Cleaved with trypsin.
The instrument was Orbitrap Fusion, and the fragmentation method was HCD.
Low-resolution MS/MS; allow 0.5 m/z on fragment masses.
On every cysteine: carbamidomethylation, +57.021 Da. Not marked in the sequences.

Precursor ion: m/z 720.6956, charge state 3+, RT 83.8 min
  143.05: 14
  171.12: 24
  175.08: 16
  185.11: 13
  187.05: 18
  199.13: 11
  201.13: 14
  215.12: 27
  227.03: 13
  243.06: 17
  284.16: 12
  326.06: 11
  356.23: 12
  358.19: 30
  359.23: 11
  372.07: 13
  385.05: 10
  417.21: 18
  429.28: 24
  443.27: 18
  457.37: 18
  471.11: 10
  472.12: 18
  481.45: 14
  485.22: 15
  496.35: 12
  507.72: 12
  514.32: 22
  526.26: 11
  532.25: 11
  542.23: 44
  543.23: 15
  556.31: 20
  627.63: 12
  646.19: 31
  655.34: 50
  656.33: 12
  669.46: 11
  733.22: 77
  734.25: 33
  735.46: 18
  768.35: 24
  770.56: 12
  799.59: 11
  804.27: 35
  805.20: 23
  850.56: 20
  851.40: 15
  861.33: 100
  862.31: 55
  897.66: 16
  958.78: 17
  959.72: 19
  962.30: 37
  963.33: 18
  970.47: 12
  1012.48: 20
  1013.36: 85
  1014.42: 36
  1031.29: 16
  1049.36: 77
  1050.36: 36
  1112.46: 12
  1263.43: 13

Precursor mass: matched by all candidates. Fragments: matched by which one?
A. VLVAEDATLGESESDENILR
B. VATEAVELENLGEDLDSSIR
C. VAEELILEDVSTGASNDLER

VAEELILEDVSTGASNDLER, choice C. b and y ions matched: 6 for A, 6 for B and 19 for C.

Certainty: high
Ion assignments: 861.33 is y8; 1049.36 is y10; 733.22 is y6; 862.31 is y8 iso1; 655.34 is b6; 542.23 is b5; 962.30 is y9; 1050.36 is y10 iso1; 804.27 is y7; 734.25 is y6 iso1; 646.19 is y5; 171.12 is b2; 768.35 is b7; 805.20 is y7 iso1; 1012.48 is b9; 556.31 is b10²⁺; 417.21 is y3; 963.33 is y9 iso1; 175.08 is y1; 543.23 is b5 iso1; 143.05 is a2; 1263.43 is y12; 656.33 is b6 iso1; 532.25 is y4